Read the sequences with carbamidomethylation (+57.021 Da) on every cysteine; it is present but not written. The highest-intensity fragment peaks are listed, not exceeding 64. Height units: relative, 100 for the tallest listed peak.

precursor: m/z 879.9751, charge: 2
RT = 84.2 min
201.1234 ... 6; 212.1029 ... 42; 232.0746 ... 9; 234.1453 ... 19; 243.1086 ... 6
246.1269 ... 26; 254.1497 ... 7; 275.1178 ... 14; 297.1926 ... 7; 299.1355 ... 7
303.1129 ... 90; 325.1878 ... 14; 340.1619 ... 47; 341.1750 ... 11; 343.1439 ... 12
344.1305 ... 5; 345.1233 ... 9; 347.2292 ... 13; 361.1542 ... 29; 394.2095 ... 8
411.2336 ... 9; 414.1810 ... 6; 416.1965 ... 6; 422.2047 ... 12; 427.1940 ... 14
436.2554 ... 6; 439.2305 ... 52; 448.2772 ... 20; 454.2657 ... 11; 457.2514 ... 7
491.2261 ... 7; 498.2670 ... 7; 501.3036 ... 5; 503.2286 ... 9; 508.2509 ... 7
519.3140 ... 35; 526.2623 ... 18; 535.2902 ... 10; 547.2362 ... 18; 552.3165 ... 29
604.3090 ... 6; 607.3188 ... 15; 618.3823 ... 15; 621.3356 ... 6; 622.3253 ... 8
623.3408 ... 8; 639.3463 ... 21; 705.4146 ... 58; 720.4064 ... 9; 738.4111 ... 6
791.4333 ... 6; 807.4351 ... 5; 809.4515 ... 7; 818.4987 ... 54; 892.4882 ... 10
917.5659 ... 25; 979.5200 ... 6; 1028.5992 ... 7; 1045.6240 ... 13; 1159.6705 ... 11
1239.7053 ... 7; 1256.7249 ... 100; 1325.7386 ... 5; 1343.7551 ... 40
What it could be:
#1 AACLSPNQVISVATLSK (confidence 0.99)
Explained intensity: 74% | Cleavages seen: 13 of 16 | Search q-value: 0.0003 | Protein: Cytosol aminopeptidase domain-containing protein (g.27273, A0A1B6GLC1) | Position in protein: 290-306 | Termini: one end was not made by the enzyme
Peak identities:
- 201.1234: int LS
- 212.1029: int PN
- 232.0746: int AC
- 234.1453: y2
- 243.1086: int NQ
- 275.1178: a3
- 299.1355: int SPN
- 303.1129: b3
- 340.1619: int PNQ
- 343.1439: int CLS-H2O
- 347.2292: y3
- 361.1542: int CLS
- 416.1965: b4
- 427.1940: int SPNQ
- 439.2305: int PNQV
- 448.2772: y4
- 501.3036: y5-H2O
- 503.2286: b5
- 519.3140: y5
- 552.3165: int PNQVI
- 618.3823: y6
- 639.3463: int PNQVIS
- 705.4146: y7
- 720.4064: y14-NH3++
- 818.4987: y8
- 917.5659: y9
- 1028.5992: y10-NH3
- 1045.6240: y10
- 1159.6705: y11
- 1239.7053: y12-NH3
- 1256.7249: y12
- 1325.7386: y13-H2O
- 1343.7551: y13

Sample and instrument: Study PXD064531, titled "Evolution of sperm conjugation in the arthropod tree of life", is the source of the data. Experimental condition: organism: Cuerna striata; material: spermatostyles (pooled from several males); extract: SDS-PAGE gel slice, in-gel tryptic digest; fraction: gel slice 4. The protease used was trypsin. Mass spectrometer used: Orbitrap Fusion Lumos.